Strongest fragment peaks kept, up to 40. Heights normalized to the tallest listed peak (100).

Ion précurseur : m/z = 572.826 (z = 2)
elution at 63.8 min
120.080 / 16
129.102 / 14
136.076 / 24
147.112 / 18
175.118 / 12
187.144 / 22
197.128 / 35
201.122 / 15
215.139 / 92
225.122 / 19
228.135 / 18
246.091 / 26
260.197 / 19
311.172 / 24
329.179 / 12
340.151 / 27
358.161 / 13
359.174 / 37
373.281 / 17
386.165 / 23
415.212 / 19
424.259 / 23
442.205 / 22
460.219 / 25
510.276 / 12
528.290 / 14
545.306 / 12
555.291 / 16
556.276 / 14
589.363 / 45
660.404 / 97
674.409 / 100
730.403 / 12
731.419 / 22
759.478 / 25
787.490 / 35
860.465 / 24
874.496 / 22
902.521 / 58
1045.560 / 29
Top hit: VGNDVATILSR (90%)
Elemental formula: C48H85N15O17
Theoretical neutral mass: 1143.6248 Da
Share of listed intensity explained: 25%
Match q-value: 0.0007
Precursor neutral mass: 1143.637 Da
Cleavage: one end was not made by the enzyme
Annotated peaks: 660.404 is y6; 589.363 is y5; 1045.560 is y10; 759.478 is y7; 386.165 is b4; 874.496 is y8; 129.102 is a2; 556.276 is b6; 175.118 is y1

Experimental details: The sample analysed here came from Homo sapiens. Proteolysis: trypsin. The fragmentation method was HCD, and the measurements were made on Orbitrap Exploris 480.